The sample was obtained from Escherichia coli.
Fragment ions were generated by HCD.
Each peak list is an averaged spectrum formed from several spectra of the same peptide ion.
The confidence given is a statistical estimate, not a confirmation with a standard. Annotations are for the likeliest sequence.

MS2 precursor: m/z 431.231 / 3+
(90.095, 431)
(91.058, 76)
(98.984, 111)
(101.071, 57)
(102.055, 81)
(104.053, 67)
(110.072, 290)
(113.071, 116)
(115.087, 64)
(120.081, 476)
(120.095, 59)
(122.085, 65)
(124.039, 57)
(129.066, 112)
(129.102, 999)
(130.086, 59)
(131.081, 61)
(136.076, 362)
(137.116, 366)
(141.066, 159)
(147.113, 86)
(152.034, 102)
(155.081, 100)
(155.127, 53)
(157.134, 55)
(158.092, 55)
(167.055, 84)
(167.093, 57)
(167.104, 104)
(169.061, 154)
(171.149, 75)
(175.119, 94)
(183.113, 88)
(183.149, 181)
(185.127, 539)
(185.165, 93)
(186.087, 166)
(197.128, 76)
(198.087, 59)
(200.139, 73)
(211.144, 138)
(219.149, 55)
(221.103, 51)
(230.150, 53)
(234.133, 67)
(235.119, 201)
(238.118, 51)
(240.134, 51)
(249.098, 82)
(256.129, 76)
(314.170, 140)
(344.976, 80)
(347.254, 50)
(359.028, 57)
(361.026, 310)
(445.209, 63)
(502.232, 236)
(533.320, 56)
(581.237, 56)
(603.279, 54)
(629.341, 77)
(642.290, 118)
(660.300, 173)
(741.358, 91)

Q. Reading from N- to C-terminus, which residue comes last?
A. Arginine (R).

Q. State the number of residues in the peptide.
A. The peptide has 12 residues.

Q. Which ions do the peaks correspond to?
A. 185.127 is y1 +R[Label:13C(6)15N(4)], 314.170 is y2 +E, 445.209 is y3 +M, 502.232 is y4 +G, 603.279 is y5 +T, 660.300 is y6 +G, 533.320 is b5, 642.290 is y6-H2O, 741.358 is y7-H2O, 169.061 is b2-H2O, 102.055 is immonium E, 104.053 is immonium M

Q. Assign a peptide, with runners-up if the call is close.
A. ADK[Label:13C(6)15N(2)]PLVGTGMER[Label:13C(6)15N(4)] [99%]

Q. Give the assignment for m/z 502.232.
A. That peak, m/z 502.232, is y4: the last 4 residues (GMER), charge 1+.

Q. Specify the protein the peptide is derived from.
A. DNA-directed RNA polymerase subunit beta (rpoB, P0A8V2), residues 695 to 706.